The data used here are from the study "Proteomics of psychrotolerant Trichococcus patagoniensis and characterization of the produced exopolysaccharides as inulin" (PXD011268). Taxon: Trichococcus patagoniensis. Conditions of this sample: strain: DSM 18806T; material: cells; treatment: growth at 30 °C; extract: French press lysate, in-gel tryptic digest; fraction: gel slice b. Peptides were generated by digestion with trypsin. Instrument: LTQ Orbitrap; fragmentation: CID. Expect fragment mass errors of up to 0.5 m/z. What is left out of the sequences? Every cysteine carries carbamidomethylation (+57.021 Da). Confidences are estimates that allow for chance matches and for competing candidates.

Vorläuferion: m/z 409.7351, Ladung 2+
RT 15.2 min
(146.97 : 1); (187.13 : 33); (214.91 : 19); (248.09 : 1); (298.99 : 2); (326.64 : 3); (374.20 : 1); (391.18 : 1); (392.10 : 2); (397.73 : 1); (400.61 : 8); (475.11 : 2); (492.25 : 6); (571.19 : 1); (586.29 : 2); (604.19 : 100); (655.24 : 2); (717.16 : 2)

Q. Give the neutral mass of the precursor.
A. Applying (m/z − 1.00728) × 2 yields 817.456 Da.

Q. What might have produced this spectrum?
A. TIENLTK
Match confidence: 99%

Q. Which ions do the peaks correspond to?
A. 146.97 y1 | 187.13 a2 | 214.91 b2 | 248.09 y2 | 400.61 prec-H2O^2 | 475.11 y4 | 571.19 b5 | 604.19 y5 | 655.24 b6-NH3

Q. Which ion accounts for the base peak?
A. The peak at m/z 604.19 is assigned to y5, which represents the last 5 residues (ENLTK), charge 1+.